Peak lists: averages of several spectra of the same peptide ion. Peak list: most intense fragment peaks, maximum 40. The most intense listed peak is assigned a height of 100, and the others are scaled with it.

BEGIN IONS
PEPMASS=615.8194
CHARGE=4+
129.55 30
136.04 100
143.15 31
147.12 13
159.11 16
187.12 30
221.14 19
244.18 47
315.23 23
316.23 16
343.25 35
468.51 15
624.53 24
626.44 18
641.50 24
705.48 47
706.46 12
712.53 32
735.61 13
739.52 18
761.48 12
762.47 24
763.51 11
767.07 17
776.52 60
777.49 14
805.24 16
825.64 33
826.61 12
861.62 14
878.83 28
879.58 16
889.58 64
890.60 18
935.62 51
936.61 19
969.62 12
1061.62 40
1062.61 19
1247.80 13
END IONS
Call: YGEELLFSHHPSKPVISYTQK
Probability correct: 99%
Alternative assignments: nothing close
Modifications: none | Molecular formula: C114H170N28O33 | Explained intensity: 42% | Bond coverage: 10 of 20
Fragment matches:
136.04  imm(Y)
935.62  y_8
705.48  b_6
878.83  y_15(2+)
624.53  y_11(2+)
641.50  b_17(3+)
221.14  b_2
936.61  y_8 isotope
626.44  y_5
739.52  y_6
805.24  y_14(2+)
468.51  y_8(2+)
861.62  b_15(2+)
1247.80  y_11
147.12  y_1
761.48  y_13(2+)
706.46  b_6 isotope

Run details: Source organism: Zea mays. Fragmentation technique: HCD. Fragments were measured at unit resolution, so match them within 0.5 m/z.